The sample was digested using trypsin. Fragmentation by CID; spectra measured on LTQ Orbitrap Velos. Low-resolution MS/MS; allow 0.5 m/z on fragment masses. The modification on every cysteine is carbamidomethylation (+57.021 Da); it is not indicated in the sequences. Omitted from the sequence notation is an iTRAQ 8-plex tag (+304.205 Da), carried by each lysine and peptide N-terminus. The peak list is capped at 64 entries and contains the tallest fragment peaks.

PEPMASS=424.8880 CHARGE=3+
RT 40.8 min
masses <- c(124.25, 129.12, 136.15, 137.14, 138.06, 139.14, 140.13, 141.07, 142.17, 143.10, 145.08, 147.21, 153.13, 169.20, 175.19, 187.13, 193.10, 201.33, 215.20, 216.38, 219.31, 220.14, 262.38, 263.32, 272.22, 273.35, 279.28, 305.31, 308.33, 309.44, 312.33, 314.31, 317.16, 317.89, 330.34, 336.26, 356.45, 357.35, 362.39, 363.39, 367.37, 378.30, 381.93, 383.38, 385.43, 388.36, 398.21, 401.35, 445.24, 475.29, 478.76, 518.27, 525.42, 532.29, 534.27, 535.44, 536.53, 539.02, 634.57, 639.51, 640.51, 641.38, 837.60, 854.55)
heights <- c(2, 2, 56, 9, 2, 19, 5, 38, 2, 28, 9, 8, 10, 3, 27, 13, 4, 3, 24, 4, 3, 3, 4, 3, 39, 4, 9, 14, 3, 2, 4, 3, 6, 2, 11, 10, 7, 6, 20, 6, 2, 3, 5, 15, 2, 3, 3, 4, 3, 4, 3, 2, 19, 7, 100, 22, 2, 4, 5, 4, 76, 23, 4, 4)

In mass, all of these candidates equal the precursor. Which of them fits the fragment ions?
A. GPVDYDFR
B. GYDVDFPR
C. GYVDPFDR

It is B, GYDVDFPR.

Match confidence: secure, 99%
Matched peaks:
immonium Y	136.15
y1	175.19
y2	272.22
b1	362.39
b1 13C	363.39
y3-H2O	401.35
b2	525.42
y4	534.27
y4 13C	535.44
b3	640.51
b3 13C	641.38
b5	854.55